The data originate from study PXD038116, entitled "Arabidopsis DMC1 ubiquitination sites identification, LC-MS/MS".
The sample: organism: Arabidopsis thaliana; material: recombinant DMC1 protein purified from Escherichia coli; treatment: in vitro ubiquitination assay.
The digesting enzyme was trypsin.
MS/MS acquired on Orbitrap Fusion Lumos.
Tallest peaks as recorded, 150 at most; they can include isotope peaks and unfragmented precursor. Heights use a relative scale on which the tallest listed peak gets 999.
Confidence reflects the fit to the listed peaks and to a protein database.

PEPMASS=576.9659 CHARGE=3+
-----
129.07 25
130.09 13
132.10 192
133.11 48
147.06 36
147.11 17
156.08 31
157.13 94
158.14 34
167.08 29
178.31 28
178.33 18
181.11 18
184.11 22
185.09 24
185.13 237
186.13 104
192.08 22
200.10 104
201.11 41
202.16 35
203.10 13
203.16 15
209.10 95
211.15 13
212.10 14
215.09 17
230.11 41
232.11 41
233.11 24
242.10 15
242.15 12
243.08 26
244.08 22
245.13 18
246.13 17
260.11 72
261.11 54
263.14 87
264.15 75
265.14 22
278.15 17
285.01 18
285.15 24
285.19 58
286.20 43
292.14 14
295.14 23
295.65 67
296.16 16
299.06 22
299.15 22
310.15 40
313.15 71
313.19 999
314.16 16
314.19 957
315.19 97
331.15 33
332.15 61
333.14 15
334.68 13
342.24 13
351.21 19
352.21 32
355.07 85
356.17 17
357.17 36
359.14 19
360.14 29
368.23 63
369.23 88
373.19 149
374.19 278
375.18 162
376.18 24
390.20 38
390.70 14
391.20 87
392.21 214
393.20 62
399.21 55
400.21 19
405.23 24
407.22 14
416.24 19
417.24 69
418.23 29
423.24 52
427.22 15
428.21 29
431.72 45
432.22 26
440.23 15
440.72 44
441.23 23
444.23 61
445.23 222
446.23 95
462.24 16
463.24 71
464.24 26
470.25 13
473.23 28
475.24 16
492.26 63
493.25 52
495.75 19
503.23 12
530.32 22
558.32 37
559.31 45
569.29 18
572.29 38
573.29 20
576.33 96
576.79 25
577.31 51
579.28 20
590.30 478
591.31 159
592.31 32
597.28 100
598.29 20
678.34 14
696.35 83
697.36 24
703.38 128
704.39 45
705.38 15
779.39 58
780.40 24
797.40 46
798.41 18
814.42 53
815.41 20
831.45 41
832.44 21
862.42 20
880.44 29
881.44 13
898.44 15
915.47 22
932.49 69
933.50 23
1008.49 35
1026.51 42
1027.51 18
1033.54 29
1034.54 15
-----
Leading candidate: AHTLC[Propionamide]VTTQLPTNMK
Confidence: 99%
Calculated mass: 1727.8699 Da | Share of listed intensity explained: 27% | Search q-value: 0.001 | Neutral mass: 1727.876 Da
Labelled peaks:
y5: 590.30
y5 isotope: 591.31
y6: 703.38
b5: 597.28
b2: 209.10
b6: 696.35
int PTN: 313.15
y8: 932.49
y5++: 295.65
b7-H2O: 779.39
b7++: 399.21
y7-NH3: 814.42
y4: 493.25
b4: 423.24
b7: 797.40
y6 isotope: 704.39
b8-H2O++: 440.72
b9: 1026.51
y7: 831.45
b3: 310.15
b7-H2O++: 390.20
y5-H2O: 572.29
b9-H2O: 1008.49
y5 2nd isotope: 592.31
b8-H2O: 880.44
y9: 1033.54
b7-H2O isotope: 780.40
b6 isotope: 697.36
b4-H2O: 405.23
y8 isotope: 933.50
b8-H2O++ isotope: 441.23
int PTN-H2O: 295.14
b5++: 299.15
y8-NH3: 915.47
y7 isotope: 832.44
b5-H2O: 579.28
b5 isotope: 598.29
b9 isotope: 1027.51
b7 isotope: 798.41
a2: 181.11
a5: 569.29
y1: 147.11
y2: 278.15
int PTN isotope: 314.16
b8: 898.44
y9 isotope: 1034.54
b3-H2O: 292.14
b6-H2O: 678.34
b7-H2O++ isotope: 390.70
b8-H2O isotope: 881.44
y1-NH3: 130.09